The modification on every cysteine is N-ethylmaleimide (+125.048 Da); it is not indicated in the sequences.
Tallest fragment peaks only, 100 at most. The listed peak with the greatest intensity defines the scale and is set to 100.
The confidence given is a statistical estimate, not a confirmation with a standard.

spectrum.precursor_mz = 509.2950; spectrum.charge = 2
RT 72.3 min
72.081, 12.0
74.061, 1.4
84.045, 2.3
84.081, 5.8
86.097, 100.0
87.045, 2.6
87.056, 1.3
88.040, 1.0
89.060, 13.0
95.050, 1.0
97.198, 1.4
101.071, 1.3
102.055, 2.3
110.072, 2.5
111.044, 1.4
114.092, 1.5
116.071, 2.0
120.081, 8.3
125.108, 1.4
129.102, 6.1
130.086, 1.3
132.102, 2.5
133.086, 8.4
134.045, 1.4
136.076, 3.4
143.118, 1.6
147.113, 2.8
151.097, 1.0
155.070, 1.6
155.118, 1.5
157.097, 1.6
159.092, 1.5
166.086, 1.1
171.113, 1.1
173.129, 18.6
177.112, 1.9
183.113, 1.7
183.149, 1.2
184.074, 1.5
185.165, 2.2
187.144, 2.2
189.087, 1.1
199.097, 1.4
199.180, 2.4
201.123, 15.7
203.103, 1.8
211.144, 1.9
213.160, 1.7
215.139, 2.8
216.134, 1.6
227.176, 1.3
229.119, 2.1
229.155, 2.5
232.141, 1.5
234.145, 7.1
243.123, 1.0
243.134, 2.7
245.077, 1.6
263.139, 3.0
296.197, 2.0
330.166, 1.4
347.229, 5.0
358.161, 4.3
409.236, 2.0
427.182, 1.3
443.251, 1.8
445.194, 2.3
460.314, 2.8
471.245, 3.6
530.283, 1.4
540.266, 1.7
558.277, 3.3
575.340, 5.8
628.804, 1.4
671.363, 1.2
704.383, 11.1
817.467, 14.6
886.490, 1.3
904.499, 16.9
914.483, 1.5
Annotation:
imm. E-18: 84.045
imm. K-17: 84.081
imm. L/I: 86.097
imm. D: 88.040
imm. E: 102.055
y1-18: 129.102
y1-17: 130.086
y1: 147.113
a2: 173.129
b2-18: 183.113
internal II-28: 199.180
b2: 201.123
internal LE-28: 215.139
y2-18: 216.134
internal II: 227.176
internal DI: 229.119
y2: 234.145
internal LE: 243.134
internal ED: 245.077
b3-18: 296.197
internal SLE: 330.166
y3: 347.229
internal LED: 358.161
y7^2: 409.236
b4: 443.251
internal SLED: 445.194
y4: 460.314
internal LEDI: 471.245
a5: 530.283
b5-18: 540.266
b5: 558.277
y5: 575.340
b6: 671.363
y6: 704.383
y7: 817.467
y8-18: 886.490
y8: 904.499
Putative peptide: LSLEDIISK
Conf.: secure, 99%
Modified residues: none
Elemental formula: C45H80N10O16
Cleavages seen: 8 of 8
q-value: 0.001
Organism: Caenorhabditis elegans
Measured neutral mass: 1016.575 Da
Stretches of unproven order: none

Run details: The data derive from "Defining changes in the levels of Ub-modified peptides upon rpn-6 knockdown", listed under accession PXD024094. This sample is of Caenorhabditis elegans origin. Study of how proteasome loss changes ubiquitinated peptides in young adult Caenorhabditis elegans. Day-5 adult worms were fed control vector RNAi or rpn-6 RNAi, and diGly-modified peptides were enriched and quantified label-free. Experimental condition: material: whole worms; genotype: wild type; time: day 5 of adulthood; extract: diGly (K-ε-GG) peptide enrichment; treatment: vector RNAi (control). Proteolysis: trypsin. The mass spectrometer used was Q Exactive HF, with HCD as the fragmentation method.